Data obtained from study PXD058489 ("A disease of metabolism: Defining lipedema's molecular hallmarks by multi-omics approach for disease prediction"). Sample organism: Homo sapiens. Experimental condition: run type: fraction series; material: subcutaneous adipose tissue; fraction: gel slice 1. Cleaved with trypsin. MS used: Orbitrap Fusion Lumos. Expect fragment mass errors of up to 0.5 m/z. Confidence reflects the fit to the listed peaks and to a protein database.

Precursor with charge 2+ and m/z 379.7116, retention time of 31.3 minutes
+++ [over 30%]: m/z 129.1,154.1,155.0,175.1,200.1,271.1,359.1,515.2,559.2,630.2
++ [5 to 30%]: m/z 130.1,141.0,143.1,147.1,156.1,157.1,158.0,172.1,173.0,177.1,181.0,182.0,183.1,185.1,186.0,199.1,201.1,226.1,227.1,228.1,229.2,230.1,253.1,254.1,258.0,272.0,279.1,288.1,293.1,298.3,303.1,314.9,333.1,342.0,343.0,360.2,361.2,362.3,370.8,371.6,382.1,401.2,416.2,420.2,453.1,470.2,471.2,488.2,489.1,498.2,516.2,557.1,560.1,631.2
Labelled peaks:
175.1	y1
630.2	y6
359.1	y3
559.2	y5
200.1	b2
271.1	b3
183.1	b2-NH3
631.2	y6 iso1
488.2	y4
288.1	y2
370.8	prec-H2O^2
158.0	y1-NH3
182.0	b2-H2O
157.1	y1-H2O
560.1	y5 iso1
470.2	y4-H2O
382.1	b4-H2O
360.2	y3 iso1
453.1	b5-H2O
172.1	a2
489.1	y4 iso1
254.1	b3-NH3
253.1	b3-H2O
Candidate: QAAEALR (confidence 99%)
Chemical formula: C31H55N11O11 | Share of listed intensity explained: 49% | Bond coverage: 6 of 6 | Measured neutral mass: 757.409 Da